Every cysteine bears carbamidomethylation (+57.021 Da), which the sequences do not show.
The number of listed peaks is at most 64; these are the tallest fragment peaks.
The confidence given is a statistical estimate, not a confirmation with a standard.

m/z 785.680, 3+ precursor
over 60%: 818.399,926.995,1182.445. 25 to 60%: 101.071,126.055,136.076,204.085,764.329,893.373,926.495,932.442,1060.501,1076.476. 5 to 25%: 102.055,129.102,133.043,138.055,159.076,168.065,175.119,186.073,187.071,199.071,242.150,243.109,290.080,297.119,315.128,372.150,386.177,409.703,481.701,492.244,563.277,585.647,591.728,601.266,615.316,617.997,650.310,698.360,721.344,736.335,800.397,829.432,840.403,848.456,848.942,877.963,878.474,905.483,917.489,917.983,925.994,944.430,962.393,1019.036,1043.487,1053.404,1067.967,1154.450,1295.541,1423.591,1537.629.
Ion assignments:
175.119: y(1)
492.244: y(2)
563.277: y(3)
650.310: y(4)
721.344: y(5)
818.399: y(6)
409.703: y(6) 2+
932.442: y(7)
1060.501: y(8)
386.177: b(3)
601.266: b(6)
764.329: b(7)
893.373: b(8)
1053.404: b(9)
1182.445: b(10)
591.728: b(10) 2+
1295.541: b(11)
1423.591: b(12)
1537.629: b(13)
736.335: a(7)
1154.450: a(10)
159.076: internal AS
187.071: internal DA
242.150: internal IQ
243.109: internal QN
290.080: internal EC
101.071: imm. Q
102.055: imm. E
133.043: imm. C(cam)
136.076: imm. Y
Proposed peptide: RNDAGSYECEIQNPASAN(+203.08)R (prob. 90%)
Monoisotopic mass: 2354.0193 Da; Explained intensity: 53%; Protein match: Cell adhesion molecule CEACAM6 (CEACAM6, P40199); Position in protein: 207-225

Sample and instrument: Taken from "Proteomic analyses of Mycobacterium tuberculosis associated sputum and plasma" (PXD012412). Species in the dataset: Mycobacterium tuberculosis and Homo sapiens. Recorded for this sample: extract: FASP tryptic digest. Protein cleavage by trypsin. Data were collected with HCD fragmentation on Q Exactive.